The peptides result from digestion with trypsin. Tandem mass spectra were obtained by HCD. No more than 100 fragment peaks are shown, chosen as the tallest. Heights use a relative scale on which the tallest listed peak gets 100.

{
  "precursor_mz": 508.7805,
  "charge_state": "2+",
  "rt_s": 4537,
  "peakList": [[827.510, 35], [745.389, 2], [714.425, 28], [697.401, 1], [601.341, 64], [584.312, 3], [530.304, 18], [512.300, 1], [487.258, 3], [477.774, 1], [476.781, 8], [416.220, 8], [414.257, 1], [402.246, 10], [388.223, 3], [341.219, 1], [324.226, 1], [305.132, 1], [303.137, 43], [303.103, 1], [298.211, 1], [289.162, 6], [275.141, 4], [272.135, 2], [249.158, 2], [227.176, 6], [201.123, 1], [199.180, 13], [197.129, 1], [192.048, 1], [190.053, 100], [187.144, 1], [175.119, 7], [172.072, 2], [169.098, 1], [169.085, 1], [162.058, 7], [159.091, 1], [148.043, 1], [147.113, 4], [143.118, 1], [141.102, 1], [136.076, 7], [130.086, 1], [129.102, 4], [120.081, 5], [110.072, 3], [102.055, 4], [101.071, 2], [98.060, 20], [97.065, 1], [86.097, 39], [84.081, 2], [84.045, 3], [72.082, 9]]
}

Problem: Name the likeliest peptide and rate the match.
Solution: (ac)-M(ox)LLAQINR
Conf.: 99%
Other contenders: none close

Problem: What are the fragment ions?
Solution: imm. Q-NH3 (84.045) | imm. L/I (86.097) | imm. Q (101.071) | a1 (162.058) | y1 (175.119) | b1 (190.053) | LL-CO internal (199.180) | LL internal (227.176) | y2-NH3 (272.135) | a2 (275.141) | y2 (289.162) | LLA internal (298.211) | b2 (303.137) | a3 (388.223) | y3 (402.246) | y7^2+ (414.257) | b3 (416.220) | p-CH4SO^2+ (476.781) | b4 (487.258) | y4 (530.304) | y5-NH3 (584.312) | y5 (601.341) | y6-NH3 (697.401) | y6 (714.425) | y7 (827.510)